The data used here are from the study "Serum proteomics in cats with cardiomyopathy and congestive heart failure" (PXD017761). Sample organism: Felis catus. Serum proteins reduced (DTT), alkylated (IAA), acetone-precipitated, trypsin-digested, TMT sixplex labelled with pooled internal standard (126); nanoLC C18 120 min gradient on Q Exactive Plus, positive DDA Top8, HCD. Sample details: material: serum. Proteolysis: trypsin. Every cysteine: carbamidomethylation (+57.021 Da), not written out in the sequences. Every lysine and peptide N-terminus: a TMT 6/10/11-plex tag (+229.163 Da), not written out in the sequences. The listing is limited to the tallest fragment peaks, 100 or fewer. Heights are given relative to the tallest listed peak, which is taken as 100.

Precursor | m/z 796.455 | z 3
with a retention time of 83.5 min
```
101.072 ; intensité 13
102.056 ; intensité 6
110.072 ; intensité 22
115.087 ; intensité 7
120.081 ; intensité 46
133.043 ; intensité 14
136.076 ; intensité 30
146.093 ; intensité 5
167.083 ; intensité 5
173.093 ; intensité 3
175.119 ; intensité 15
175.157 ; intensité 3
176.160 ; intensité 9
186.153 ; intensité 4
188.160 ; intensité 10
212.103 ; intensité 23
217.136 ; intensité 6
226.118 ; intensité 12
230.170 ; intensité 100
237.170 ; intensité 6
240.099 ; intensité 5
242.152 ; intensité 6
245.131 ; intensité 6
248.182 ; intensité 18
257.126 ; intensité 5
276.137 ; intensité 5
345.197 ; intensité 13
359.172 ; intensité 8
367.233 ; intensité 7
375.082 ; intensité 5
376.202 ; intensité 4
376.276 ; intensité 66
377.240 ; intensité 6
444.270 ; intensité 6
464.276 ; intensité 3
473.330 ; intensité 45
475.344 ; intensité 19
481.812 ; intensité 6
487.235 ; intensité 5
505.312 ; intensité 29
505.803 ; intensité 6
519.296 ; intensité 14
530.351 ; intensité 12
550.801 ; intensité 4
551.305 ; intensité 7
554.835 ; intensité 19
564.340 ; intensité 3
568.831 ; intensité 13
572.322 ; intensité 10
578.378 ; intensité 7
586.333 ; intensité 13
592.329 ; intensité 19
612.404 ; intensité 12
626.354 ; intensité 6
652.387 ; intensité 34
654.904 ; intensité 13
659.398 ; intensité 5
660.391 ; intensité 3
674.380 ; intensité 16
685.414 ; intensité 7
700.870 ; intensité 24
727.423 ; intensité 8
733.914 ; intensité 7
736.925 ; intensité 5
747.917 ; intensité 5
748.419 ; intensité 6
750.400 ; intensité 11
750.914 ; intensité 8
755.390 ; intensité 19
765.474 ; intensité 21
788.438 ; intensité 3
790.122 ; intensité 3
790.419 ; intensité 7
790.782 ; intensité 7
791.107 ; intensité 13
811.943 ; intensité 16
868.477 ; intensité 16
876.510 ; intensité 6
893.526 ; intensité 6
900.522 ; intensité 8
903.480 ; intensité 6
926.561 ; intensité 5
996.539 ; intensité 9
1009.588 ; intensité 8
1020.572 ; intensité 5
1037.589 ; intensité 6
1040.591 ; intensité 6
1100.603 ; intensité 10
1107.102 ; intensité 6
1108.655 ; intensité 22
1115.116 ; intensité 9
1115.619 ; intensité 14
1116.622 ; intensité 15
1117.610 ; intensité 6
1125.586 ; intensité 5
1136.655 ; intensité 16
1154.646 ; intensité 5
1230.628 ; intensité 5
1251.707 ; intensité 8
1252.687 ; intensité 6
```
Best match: HVRPGGGFVPNFQLFEK, firm, 99%
Mods: only the fixed ones; Theoretical neutral mass: 2386.3316 Da; Intensity explained: 47%; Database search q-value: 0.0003; Source protein: Glutathione peroxidase (GPX3, A0ABI7YDU6); Protein positions: 120-136; Organism: Felis catus; Precursor neutral mass: 2386.343 Da; Order not fixed by the main ion series: V2-F8
Marked peaks: 101.072 Q immonium, 102.056 E immonium, 110.072 H immonium, 120.081 F immonium, 212.103 internal PGG, 230.170 tag ion, 359.172 internal PNF, 367.233 b1, 376.276 y1, 505.312 y2, 519.296 b8 2+, 568.831 b9 2+, 626.354 y8 2+, 652.387 y3, 674.380 b11 2+, 747.917 b12 2+, 748.419 b12 2+ M+1, 765.474 y4, 790.782 parent-NH3 3+, 811.943 b13 2+, 868.477 b14 2+, 876.510 y5-NH3, 893.526 y5, 1009.588 a8, 1020.572 b8-NH3, 1037.589 b8, 1040.591 y6, 1108.655 a9, 1136.655 b9, 1154.646 y7, 1251.707 y8